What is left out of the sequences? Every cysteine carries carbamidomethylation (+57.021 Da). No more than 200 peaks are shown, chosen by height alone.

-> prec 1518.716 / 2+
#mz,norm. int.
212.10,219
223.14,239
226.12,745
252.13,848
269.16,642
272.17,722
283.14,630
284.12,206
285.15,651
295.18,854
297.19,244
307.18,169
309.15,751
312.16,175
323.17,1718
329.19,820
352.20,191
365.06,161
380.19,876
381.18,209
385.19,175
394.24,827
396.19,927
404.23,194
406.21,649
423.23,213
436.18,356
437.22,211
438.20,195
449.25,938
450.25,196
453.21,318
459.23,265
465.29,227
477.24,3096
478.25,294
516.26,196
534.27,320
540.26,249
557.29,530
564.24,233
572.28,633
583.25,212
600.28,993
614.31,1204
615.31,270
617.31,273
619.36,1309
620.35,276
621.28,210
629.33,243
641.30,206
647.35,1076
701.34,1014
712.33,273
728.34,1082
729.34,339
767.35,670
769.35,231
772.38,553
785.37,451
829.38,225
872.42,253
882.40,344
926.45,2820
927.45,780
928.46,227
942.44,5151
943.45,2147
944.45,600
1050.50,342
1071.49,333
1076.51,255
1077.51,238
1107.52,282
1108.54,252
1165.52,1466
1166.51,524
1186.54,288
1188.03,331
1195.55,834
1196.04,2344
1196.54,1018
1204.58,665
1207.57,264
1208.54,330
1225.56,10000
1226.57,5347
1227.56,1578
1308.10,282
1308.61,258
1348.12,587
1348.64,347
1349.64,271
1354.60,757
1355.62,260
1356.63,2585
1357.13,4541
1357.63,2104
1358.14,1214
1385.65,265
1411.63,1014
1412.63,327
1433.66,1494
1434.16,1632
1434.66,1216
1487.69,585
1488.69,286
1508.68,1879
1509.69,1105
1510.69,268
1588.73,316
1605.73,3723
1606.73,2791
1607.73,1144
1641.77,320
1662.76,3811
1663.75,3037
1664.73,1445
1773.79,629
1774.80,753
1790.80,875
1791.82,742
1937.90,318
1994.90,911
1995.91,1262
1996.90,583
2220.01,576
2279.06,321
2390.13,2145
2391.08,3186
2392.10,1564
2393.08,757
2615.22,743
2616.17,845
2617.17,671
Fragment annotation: [(272.17, "y2 +PR"), (329.19, "y3 +G"), (557.29, "y5 +PM"), (614.31, "y6 +G"), (701.34, "y7 +S"), (772.38, "y8 +A"), (942.44, "y10 +P[+15.9949]G"), (1071.49, "y11 +E"), (1225.56, "y13 +PG"), (1354.60, "y14 +E"), (1411.63, "y15 +G"), (1508.68, "y16 +P"), (1605.73, "y17 +P"), (1662.76, "y18 +G"), (1790.80, "y19 +Q"), (1937.90, "y20 +F"), (1994.90, "y21 +G"), (2220.01, "y23 +PQ"), (1195.55, "y25(2+) +P[+15.9949]G"), (2615.22, "y28 +PGA"), (1308.10, "y28(2+)"), (1356.63, "y29(2+) +P"), (1433.66, "y31(2+) +PG"), (647.35, "b8"), (312.16, "y3-NH3"), (540.26, "y5-NH3"), (1207.57, "y13-H2O"), (1208.54, "y13-NH3"), (1588.73, "y17-NH3"), (1773.79, "y19-NH3"), (1186.54, "y25-H2O(2+)"), (1348.12, "y29-NH3(2+)"), (307.18, "b4-H2O"), (404.23, "b5-H2O"), (619.36, "a8"), (226.12, "PQ internal"), (252.13, "PGP internal"), (283.14, "GPQ internal"), (284.12, "PGE internal"), (309.15, "GPPG internal"), (323.17, "PPGA internal"), (380.19, "QGPP internal"), (396.19, "P[+15.9949]GPQ internal"), (406.21, "PGPPG internal"), (438.20, "PGEPG internal"), (453.21, "P[+15.9949]GPQG internal"), (477.24, "PGPPGA internal"), (600.28, "P[+15.9949]GPQGF internal"), (478.25, "PGPPGA internal+i"), (943.45, "y10+i"), (944.45, "y10+2i"), (1226.57, "y13+i"), (1308.61, "y28(2+)+i"), (1357.13, "y29(2+)+i"), (1357.63, "y29(2+)+2i"), (1358.14, "y29(2+)+3i"), (1412.63, "y15+i"), (1434.16, "y31(2+)+i"), (1434.66, "y31(2+)+2i"), (1509.69, "y16+i"), (1510.69, "y16+2i"), (1606.73, "y17+i"), (1607.73, "y17+2i"), (1663.75, "y18+i"), (1774.80, "y19-NH3+i"), (1791.82, "y19+i"), (1995.91, "y21+i")]
Interpretation: GLPGPPGAP[+15.9949]GPQGFQGPPGEPGEP[+15.9949]GASGPMGPR
Probability correct: 70%
Measured neutral mass: 3035.417 Da

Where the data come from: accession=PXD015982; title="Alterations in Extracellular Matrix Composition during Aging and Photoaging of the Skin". The sample was taken from Homo sapiens. Experimental condition: material: skin, hip. Protease used: trypsin. For these measurements the instrument was LTQ Orbitrap Velos.